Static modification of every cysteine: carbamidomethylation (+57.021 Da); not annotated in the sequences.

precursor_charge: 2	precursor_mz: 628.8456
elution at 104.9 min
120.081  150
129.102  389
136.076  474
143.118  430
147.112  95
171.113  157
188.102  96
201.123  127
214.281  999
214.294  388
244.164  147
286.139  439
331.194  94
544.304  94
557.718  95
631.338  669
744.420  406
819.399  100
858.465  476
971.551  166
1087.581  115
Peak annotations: 147.112: y1 +K, 244.164: y2 +P, 331.194: y3 +S, 631.338: y6 +NVS, 744.420: y7 +I, 858.465: y8 +N, 971.551: y9 +L, 171.113: b2 +GL, 286.139: b3 +D, 129.102: y1-H2O, 143.118: a2
Assignment: GLDLNINVSSPK (confidence 99%)
PTMs: none; Calculated monoisotopic mass: 1255.6772 Da; Precursor mass error: -0.5 ppm; Measured neutral mass: 1255.677 Da; Order not shown by the fragments: G1-L2, N7-S9

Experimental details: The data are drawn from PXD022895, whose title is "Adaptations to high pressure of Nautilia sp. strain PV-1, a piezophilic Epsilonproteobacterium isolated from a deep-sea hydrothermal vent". organism=Nautilia sp. PV-1. Experimental condition: strain: PV-1; material: cells; genome: NZ_CP026530. Digestion enzyme: trypsin. The mass spectrometer was Q Exactive HF.